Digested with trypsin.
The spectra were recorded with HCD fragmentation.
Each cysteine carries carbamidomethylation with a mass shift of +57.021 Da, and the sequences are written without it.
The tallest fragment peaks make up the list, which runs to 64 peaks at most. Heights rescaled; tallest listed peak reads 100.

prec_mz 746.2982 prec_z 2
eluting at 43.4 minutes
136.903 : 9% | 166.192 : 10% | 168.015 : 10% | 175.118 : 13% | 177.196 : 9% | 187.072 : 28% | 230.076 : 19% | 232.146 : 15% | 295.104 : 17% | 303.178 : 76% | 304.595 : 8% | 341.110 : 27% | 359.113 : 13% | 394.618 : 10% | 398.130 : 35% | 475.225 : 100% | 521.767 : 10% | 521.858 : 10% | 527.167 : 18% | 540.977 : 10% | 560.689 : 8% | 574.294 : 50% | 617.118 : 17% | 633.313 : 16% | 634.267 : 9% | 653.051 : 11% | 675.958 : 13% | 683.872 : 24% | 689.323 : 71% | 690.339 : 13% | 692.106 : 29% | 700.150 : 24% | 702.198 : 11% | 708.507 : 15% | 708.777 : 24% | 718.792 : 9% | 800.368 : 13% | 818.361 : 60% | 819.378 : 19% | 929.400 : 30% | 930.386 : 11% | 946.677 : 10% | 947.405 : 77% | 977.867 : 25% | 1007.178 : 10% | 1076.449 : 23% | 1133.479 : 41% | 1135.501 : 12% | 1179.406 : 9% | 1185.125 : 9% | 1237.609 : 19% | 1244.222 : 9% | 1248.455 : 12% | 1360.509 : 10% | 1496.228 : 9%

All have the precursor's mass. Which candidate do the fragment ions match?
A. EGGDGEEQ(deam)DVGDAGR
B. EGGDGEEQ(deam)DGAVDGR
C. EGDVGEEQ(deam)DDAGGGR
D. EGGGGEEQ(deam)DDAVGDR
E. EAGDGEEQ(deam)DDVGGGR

It is A, EGGDGEEQ(deam)DVGDAGR. Matched b and y ions: 11 for A, 9 for B, 2 for C, 2 for D and 1 for E.

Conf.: 99%
Matched peaks: 175.118 y(1) | 187.072 b(2) | 230.076 int(GGD) | 303.178 y(3) | 341.110 b(4)-H2O | 359.113 b(4) | 398.130 b(5)-H2O | 475.225 y(5) | 527.167 b(6)-H2O | 574.294 y(6) | 689.323 y(7) | 800.368 y(8)-H2O | 818.361 y(8) | 929.400 y(9)-H2O | 930.386 y(9)-NH3 | 947.405 y(9) | 1076.449 y(10) | 1133.479 y(11)